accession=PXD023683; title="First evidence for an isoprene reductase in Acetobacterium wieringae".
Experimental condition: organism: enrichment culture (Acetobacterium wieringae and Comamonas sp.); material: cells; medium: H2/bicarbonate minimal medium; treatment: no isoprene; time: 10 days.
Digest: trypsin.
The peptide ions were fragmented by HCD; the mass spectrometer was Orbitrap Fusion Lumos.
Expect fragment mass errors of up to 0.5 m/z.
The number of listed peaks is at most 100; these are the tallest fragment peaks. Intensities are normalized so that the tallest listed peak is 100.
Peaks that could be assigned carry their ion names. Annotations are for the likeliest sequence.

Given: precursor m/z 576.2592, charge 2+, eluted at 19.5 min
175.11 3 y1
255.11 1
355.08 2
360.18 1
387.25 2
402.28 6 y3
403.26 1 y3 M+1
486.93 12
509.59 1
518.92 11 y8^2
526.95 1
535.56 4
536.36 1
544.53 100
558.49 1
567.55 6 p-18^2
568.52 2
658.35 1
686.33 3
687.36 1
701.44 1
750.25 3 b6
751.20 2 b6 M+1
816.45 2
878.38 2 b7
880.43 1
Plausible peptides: {"DRDTM[+15.9949]DQVR": 0.99}
Modifications: oxidation on M5
Formula: C43H74N16O19S
Calculated mass: 1150.5037 Da
Intensity explained: 20%
Measured neutral mass: 1150.504 Da
Order not fixed by the main ion series: R2-D6